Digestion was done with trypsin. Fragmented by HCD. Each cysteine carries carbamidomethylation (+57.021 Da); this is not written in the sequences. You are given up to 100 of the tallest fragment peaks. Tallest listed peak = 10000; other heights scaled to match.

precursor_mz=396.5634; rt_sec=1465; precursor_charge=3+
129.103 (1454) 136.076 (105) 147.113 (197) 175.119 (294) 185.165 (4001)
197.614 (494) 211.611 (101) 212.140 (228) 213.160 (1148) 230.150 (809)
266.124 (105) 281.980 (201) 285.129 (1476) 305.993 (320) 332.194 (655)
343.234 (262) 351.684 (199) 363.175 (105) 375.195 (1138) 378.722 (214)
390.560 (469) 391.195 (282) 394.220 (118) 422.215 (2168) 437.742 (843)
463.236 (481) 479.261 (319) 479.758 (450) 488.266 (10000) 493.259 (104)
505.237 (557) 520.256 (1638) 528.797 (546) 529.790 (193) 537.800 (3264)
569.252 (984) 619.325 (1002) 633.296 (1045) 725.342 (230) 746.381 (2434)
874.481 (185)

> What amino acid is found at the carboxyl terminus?
Residue: arginine (R).

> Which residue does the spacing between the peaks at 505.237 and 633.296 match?
Difference 128.059, in line with glutamine (Q) (residue mass 128.059).

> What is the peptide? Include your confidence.
LVTKLQNSER
Reliability: very strong

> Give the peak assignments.
175.119 = y1 +R | 391.195 = y3 +SE | 505.237 = y4 +N | 633.296 = y5 +Q | 746.381 = y6 +L | 874.481 = y7 +K | 437.742 = y7^2 | 488.266 = y8^2 +T | 537.800 = y9^2 +V | 213.160 = b2 +LV | 479.261 = y8-18^2 | 479.758 = y8-17^2 | 528.797 = y9-18^2 | 185.165 = a2 | 390.560 = precursor-18^3 | 212.140 = internal-TK-18 | 230.150 = internal-TK | 343.234 = internal-TKL